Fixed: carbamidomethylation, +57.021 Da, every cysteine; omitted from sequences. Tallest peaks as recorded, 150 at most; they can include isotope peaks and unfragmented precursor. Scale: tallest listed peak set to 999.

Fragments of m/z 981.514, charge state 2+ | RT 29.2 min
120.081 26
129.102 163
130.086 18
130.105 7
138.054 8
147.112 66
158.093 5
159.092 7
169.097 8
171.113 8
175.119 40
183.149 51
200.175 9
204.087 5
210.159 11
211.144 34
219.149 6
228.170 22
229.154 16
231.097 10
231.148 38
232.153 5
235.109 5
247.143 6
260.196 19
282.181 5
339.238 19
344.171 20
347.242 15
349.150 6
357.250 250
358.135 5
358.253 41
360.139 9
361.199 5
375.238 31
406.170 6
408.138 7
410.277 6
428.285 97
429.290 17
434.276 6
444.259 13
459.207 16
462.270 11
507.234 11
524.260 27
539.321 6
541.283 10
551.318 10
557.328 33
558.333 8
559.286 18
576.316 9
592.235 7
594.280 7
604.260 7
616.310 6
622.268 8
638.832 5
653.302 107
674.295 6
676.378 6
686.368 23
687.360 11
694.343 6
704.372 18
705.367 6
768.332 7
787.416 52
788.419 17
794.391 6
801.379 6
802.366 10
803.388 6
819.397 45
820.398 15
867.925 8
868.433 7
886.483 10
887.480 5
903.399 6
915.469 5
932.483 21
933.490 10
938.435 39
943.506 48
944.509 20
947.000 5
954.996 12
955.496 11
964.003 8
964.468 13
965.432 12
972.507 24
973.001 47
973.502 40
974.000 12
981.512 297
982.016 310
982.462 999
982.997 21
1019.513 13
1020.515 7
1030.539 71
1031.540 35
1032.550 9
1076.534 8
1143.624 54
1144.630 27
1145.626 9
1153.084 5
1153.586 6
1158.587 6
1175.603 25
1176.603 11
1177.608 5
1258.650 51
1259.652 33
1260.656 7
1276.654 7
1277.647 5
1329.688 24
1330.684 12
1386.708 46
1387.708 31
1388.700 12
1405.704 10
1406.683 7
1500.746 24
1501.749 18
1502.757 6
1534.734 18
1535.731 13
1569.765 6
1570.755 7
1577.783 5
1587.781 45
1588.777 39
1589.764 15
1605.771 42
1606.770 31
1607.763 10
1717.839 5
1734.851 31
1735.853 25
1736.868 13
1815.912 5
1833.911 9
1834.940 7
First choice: KVFSNGADLSGVTEEAPLK 0.99
Formula: C86H140N22O30; Protein match: Alpha-1-antitrypsin (SERPINA1, P01009); Location: 334-352; Protein's organism: Homo sapiens
Ions assigned: 982.02: prec++ isotope; 981.51: prec++; 357.25: y_3+; 129.10: y_1-H2O+; 428.29: y_4+; 1030.54: y_10+; 147.11: y_1+; 1143.62: y_11+; 787.42: y_7+; 1258.65: y_12+; 943.51: y_9+; 973.00: prec-NH3++; 1386.71: y_14+; 819.40: b_8+; 1587.78: y_16+; 1605.77: b_16+; 358.25: y_3+ isotope; 973.50: prec-NH3++ isotope; 1588.78: y_16+ isotope; 1031.54: y_10+ isotope; 211.14: b_2-NH3+; 1259.65: y_12+ isotope; 557.33: y_5+; 1606.77: b_16+ isotope; 1387.71: y_14+ isotope; 375.24: b_3+; 1734.85: y_17+; 1144.63: y_11+ isotope; 120.08: imm F; 1735.85: y_17+ isotope; 1175.60: b_12+; 1500.75: y_15+; 972.51: prec-H2O++; 1329.69: y_13+; 686.37: y_6+; 228.17: b_2+; 932.48: b_9+; 944.51: y_9+ isotope; 339.24: y_3-H2O+; 260.20: y_2+; 1534.73: b_15+; 130.09: y_1-NH3+; 559.29: b_5-NH3+; 704.37: b_7+; 1501.75: y_15+ isotope; 429.29: y_4+ isotope; 788.42: y_7+ isotope; 459.21: VTEE internal; 820.40: b_8+ isotope; 347.24: a_3+; 1535.73: b_15+ isotope; 444.26: b_4-H2O+; 1019.51: b_10+; 1736.87: y_17+ 2nd isotope; 974.00: prec-NH3++ 2nd isotope; 1388.70: y_14+ 2nd isotope; 1330.68: y_13+ isotope; 1176.60: b_12+ isotope; 462.27: b_4+; 210.16: b_2-H2O+; 886.48: y_8+; 933.49: b_9+ isotope; 802.37: b_8-NH3+; 1607.76: b_16+ 2nd isotope; 1405.70: b_14+; 231.10: TE internal; 1032.55: y_10+ 2nd isotope; 576.32: b_5+; 1145.63: y_11+ 2nd isotope; 360.14: TEE internal; 200.18: a_2+; 1833.91: y_18+; 1076.53: b_11+; 169.10: AP internal; 867.93: y_17++; 558.33: y_5+ isotope; 130.11: y_1-H2O+ isotope; 1570.76: y_16-NH3+; 868.43: y_17++ isotope; 1276.65: b_13+; 1260.66: y_12+ 2nd isotope; 1020.52: b_10+ isotope; 539.32: y_5-H2O+; 1502.76: y_15+ 2nd isotope; 1569.77: y_16-H2O+; 434.28: a_4+; 247.14: VF internal; 406.17: FSNG internal; 616.31: b_6-NH3+; 803.39: b_16++; 349.15: FSN internal; 219.15: VF-CO internal; 676.38: a_7+; 410.28: y_4-H2O+; 694.34: b_14-H2O++; 794.39: y_16++; 282.18: APL internal; 1815.91: b_18+; 887.48: y_8+ isotope; 235.11: FS internal; 358.14: NGAD internal; 1277.65: b_13+ isotope; 638.83: b_13++; 1577.78: a_16+; 1177.61: b_12+ 2nd isotope

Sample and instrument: Derived from Homo sapiens. Sample conditions: material: urine; clinical group: healthy; extract: protein fraction (ultrafiltration retentate, digested); fraction: fraction 6; method: LC-MS/MS, Q Exactive. MS/MS fragmentation: HCD.